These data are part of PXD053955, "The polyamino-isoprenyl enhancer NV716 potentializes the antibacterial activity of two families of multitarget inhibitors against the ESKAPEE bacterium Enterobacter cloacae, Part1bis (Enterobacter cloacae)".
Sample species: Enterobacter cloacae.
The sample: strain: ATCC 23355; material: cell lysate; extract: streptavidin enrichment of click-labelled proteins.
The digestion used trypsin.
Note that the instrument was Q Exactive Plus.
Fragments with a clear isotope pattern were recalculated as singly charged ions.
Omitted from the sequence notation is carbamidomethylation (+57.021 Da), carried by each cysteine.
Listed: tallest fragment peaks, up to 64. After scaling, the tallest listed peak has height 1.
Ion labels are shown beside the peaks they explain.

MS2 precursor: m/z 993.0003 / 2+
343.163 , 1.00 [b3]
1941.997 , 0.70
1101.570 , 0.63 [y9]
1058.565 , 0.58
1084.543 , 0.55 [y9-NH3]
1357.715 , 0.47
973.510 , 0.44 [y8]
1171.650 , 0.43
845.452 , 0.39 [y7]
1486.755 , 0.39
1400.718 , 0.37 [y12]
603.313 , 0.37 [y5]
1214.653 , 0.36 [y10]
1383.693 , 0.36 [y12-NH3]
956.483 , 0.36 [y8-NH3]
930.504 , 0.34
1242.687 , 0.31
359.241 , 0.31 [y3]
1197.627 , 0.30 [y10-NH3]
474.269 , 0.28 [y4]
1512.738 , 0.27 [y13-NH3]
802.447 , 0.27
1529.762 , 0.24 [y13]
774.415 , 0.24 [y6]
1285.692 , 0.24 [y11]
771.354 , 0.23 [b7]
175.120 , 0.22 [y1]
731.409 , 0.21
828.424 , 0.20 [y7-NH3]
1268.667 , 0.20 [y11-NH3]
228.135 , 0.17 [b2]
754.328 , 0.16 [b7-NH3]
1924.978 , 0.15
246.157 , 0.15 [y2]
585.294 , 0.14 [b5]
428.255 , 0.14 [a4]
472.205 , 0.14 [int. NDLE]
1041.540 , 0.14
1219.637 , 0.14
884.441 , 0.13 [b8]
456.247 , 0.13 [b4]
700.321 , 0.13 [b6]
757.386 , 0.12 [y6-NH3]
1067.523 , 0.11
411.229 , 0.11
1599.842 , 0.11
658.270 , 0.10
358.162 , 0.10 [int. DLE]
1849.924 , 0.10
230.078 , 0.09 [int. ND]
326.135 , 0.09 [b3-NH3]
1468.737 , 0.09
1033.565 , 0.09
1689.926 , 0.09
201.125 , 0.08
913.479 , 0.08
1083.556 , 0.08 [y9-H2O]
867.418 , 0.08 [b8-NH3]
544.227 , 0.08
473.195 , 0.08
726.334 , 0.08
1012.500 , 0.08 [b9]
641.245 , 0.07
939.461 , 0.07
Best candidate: LNDLEDALQQAK(carb)EDLAR
Match probability: 0.90
Elemental formula: C82H137N25O32
Calculated mass: 1983.9861 Da
Error: -0.1 ppm
Cleavages seen: 15 of 16
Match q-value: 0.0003
From protein: Keratin, type II cytoskeletal 1 (KRT1, P04264)
Measured neutral mass: 1983.986 Da
Order not fixed by the main ion series: L1-N2